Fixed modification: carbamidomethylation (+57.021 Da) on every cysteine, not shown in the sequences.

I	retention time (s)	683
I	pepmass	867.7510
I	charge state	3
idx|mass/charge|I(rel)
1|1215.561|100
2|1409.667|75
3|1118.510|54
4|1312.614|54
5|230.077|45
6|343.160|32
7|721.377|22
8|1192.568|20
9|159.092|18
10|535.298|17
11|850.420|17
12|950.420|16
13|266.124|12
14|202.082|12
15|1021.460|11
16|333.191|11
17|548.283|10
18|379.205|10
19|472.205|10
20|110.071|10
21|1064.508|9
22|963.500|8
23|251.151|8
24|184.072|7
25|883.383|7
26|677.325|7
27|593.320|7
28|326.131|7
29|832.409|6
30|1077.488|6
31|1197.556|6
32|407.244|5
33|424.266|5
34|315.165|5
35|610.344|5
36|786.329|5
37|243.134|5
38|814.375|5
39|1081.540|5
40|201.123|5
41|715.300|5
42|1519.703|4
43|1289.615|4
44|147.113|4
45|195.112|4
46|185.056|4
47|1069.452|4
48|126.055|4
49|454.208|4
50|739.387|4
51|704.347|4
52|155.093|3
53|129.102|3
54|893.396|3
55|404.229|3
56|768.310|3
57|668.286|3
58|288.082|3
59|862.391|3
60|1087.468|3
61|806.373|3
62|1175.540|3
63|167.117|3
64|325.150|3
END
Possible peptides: {"NDIEWGVLHQPPPPAGSEEGSAWK": "99%"}
Modifications: none
Error: +0.6 ppm
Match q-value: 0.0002
Neutral mass: 2600.231 Da
Ions assigned:
110.071: Imm-H
129.102: y1-H2O
147.113: y1
159.092: Imm-W
167.117: internal PP-CO
195.112: internal PP
202.082: a2
230.077: b2
243.134: internal IE
251.151: internal LH
266.124: internal HQ
315.165: a3
325.150: b3-H2O
326.131: b3-NH3
333.191: y2
343.160: b3
404.229: y3
472.205: b4
548.283: y5
677.325: y6
715.300: b6
806.373: y7
814.375: b7
893.396: y8
950.420: y9
1021.460: y10
1064.508: b9
1118.510: y11
1175.540: b10-NH3
1192.568: b10
1197.556: y12-H2O
1215.561: y12
1289.615: b11
1312.614: y13
1409.667: y14
1519.703: y15-H2O

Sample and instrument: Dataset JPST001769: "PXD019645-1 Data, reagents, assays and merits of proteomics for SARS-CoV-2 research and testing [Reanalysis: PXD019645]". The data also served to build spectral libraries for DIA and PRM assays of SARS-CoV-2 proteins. The peptides come from proteins digested with trypsin. Instrument for these spectra: Orbitrap Fusion Lumos.